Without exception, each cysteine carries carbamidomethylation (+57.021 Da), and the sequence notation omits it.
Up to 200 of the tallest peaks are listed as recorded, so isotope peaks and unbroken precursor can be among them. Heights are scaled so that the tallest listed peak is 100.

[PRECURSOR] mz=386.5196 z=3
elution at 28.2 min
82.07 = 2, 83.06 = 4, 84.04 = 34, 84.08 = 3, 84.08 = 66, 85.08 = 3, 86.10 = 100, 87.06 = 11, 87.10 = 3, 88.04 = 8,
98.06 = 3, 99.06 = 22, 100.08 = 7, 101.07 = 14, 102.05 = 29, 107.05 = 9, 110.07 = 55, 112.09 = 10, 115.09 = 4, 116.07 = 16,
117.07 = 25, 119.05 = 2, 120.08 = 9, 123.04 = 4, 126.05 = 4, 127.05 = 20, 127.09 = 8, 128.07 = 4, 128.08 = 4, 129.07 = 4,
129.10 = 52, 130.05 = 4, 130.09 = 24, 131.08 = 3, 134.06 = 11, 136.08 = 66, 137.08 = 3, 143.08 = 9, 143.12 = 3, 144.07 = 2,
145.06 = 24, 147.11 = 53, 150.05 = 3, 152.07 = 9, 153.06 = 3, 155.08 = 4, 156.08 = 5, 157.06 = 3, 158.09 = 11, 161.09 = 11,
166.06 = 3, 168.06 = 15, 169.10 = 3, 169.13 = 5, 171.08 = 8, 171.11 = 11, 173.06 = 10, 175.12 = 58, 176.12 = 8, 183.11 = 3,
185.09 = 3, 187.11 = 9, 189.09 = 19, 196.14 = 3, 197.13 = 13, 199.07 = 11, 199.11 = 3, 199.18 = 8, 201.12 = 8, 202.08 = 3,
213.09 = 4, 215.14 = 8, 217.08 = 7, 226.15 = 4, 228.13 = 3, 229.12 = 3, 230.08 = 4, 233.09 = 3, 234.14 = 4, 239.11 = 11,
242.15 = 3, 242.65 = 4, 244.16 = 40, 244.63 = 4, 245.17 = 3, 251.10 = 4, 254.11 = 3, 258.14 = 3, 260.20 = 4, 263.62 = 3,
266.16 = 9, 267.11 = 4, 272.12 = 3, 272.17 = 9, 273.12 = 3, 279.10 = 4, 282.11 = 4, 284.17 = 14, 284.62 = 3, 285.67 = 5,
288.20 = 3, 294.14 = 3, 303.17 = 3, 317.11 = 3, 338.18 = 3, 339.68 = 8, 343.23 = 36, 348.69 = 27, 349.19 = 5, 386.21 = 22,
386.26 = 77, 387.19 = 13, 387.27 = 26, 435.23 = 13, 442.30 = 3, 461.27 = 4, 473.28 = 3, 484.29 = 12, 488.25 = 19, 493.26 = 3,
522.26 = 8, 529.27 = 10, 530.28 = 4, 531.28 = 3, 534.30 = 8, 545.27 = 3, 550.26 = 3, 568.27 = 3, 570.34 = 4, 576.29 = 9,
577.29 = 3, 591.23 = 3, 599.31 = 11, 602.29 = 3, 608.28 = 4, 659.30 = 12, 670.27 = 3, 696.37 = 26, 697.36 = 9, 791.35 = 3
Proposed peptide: GSESTPDSLHK (99%)
Modifications: none | Error: +0.8 ppm | Share of listed intensity explained: 39% | Bond coverage: 6 of 10 | Species: Mus musculus | Order not fixed by the main ion series: G1-S2, E3-T5, S8-L9
Matched peaks: y(1) +K (147.11) | y(2) +H (284.17) | y(4) +SL (484.29) | y(4)++ (242.65) | y(5) +D (599.31) | y(6) +P (696.37) | y(6)++ (348.69) | b(2) +GS (145.06) | y(1)-H2O (129.10) | y(1)-NH3 (130.09) | y(2)-H2O (266.16) | y(6)-H2O++ (339.68) | b(2)-H2O (127.05) | a(2) (117.07) | SLH internal (338.18) | PDSLH internal (550.26) | imm. E-H2O (84.04) | imm. K-NH3 (84.08) | imm. L/I (86.10) | imm. D (88.04) | imm. E (102.05) | imm. H (110.07) | imm. K-NH3 isotope (85.08) | imm. L/I isotope (87.10) | y(6)++ isotope (349.19)

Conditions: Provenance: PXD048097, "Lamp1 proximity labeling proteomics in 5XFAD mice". Sample organism: Mus musculus. Recorded for this sample: treatment: proximity labeling with Lamp1 bait. Proteins were subjected to digestion with trypsin. Instrument and fragmentation method: Q Exactive, HCD.